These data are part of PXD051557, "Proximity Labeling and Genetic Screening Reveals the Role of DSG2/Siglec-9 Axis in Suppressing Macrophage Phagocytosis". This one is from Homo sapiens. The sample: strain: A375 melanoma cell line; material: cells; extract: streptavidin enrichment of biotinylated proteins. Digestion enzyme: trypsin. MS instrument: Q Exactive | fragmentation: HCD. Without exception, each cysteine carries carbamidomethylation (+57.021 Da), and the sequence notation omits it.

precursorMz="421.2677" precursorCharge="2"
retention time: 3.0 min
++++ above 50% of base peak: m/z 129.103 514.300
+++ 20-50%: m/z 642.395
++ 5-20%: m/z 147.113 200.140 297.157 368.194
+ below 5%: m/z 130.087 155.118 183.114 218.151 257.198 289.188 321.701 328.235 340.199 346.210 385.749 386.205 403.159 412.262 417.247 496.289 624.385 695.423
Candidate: AKKPAGAAK [0.99]
Monoisotopic mass: 840.5181 Da
Bonds covered: 8 of 8
Protein's organism: Homo sapiens
Precursor neutral mass: 840.521 Da
Fragment ions:
147.113,y1 +K
218.151,y2 +A
289.188,y3 +A
346.210,y4 +G
417.247,y5 +A
514.300,y6 +P
642.395,y7 +K
321.701,y7(2+)
385.749,y8(2+) +K
200.140,b2 +AK
328.235,b3 +K
624.385,b7
695.423,b8 +A
129.103,y1-H2O
130.087,y1-NH3
183.114,b2-NH3
412.262,precursor-H2O(2+)
257.198,int KK
297.157,int PAGA
368.194,int PAGAA